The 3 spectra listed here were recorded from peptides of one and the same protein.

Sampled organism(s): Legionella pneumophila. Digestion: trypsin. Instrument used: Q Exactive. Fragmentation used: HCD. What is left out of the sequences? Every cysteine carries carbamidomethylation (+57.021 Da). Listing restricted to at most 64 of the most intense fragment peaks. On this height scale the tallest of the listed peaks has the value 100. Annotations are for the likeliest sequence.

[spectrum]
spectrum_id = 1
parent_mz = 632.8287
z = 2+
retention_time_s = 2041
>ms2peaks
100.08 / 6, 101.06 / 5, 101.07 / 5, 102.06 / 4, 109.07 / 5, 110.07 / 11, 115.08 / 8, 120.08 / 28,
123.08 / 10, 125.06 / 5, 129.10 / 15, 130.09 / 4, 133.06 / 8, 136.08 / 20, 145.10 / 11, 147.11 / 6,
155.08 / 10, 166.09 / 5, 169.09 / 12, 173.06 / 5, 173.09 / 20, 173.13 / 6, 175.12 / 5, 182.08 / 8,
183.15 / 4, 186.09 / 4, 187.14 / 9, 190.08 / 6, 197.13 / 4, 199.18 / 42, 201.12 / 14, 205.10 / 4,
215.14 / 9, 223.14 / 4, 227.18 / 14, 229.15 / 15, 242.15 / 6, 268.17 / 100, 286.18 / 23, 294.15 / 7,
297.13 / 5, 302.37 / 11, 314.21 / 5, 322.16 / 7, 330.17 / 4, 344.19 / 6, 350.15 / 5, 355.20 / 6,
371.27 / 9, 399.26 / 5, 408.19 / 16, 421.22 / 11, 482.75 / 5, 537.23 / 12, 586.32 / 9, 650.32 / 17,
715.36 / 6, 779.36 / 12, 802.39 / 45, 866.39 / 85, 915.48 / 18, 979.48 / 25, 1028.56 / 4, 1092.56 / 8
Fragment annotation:
mz,ion
147.11,y1
294.15,y2
408.19,y3
537.23,y4
650.32,y5
779.36,y6
866.39,y7
979.48,y8
1092.56,y9
173.09,b2
286.18,b3
399.26,b4
129.10,y1-H2O
130.09,y1-NH3
344.19,y3-CH4SO
586.32,y5-CH4SO
715.36,y6-CH4SO
802.39,y7-CH4SO
915.48,y8-CH4SO
1028.56,y9-CH4SO
155.08,b2-H2O
268.17,b3-H2O
145.10,a2
371.27,a4
173.13,internal IS-CO
187.14,internal TL-CO
197.13,internal TL-H2O
199.18,internal LI-CO
201.12,internal IS
215.14,internal TL
227.18,internal LI
314.21,internal LIS
330.17,internal ISE
102.06,Imm-E
Match: ATLISELENM[+15.9949]K
Estimated confidence: confident

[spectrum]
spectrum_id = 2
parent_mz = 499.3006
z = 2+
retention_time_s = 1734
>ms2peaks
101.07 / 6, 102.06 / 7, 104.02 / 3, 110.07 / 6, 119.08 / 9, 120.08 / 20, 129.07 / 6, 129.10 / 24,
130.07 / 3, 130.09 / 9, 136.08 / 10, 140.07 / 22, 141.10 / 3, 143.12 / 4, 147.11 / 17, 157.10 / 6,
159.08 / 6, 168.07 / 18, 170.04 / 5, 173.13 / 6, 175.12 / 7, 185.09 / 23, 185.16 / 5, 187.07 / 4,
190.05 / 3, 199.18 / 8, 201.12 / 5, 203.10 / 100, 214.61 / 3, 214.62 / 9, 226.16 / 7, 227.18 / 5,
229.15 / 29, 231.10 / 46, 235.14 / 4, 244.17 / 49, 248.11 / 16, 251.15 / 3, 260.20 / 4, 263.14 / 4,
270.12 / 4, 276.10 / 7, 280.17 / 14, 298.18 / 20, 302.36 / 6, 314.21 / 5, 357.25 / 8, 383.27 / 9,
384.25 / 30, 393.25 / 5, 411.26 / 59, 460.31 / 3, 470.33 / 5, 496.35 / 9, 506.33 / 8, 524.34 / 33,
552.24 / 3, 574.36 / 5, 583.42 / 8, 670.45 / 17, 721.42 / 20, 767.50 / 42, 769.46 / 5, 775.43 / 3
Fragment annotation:
mz,ion
147.11,y1
244.17,y2
357.25,y3
470.33,y4
583.42,y5
670.45,y6
767.50,y7
384.25,y7²⁺
231.10,b2
129.10,y1-H2O
130.09,y1-NH3
226.16,y2-H2O
203.10,a2
280.17,internal PSI-H2O
298.18,internal PSI
314.21,internal SIL
411.26,internal PSIL
524.34,internal PSILI
102.06,Imm-E
Match: TEPSILIPK
Estimated confidence: confident

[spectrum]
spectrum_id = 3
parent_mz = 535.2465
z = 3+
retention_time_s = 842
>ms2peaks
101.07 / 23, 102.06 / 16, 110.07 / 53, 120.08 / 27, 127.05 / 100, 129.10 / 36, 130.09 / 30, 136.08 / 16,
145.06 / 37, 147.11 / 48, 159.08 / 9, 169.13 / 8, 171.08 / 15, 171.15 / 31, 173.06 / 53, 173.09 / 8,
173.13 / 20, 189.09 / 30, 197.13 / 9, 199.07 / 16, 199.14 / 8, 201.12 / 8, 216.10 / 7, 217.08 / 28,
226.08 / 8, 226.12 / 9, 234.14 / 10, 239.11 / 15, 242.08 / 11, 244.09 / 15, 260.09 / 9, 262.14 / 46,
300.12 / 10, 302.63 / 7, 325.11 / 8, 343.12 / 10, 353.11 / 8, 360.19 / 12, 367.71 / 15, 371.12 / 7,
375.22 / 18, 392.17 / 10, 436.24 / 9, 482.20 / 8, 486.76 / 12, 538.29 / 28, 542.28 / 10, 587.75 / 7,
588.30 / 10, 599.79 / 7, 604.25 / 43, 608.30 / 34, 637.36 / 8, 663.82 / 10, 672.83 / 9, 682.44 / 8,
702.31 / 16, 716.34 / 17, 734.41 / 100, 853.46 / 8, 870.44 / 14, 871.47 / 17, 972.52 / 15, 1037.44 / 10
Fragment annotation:
mz,ion
147.11,y1
262.14,y2
375.22,y3
538.29,y4
637.36,y5
734.41,y6
367.71,y6²⁺
871.47,y7
436.24,y7²⁺
972.52,y8
486.76,y8²⁺
608.30,y10²⁺
672.83,y11²⁺
716.34,y12²⁺
173.06,b2
260.09,b3
129.10,y1-H2O
130.09,y1-NH3
853.46,y7-H2O
542.28,y9-H2O²⁺
599.79,y10-NH3²⁺
663.82,y11-H2O²⁺
242.08,b3-H2O
371.12,b4-H2O
145.06,a2
169.13,internal PV-CO
189.09,internal SE-CO
197.13,internal PV
199.07,internal SE-H2O
216.10,internal EN-CO
217.08,internal SE
226.08,internal EN-H2O
239.11,internal TH
244.09,internal EN
360.19,internal PVY
482.20,internal NETH
588.30,internal PVYID
102.06,Imm-E
110.07,Imm-H
136.08,Imm-Y
Match: GDSENETHPVYIDK
Estimated confidence: confident

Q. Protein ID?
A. Uncharacterized protein (C3928_10510, A0A133WXA4).

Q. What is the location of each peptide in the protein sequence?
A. GDSENETHPVYIDK (105-118), TEPSILIPK (308-316), ATLISELENMK (344-354).

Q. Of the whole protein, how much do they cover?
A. Coverage: 34 of 435 residues, 8%.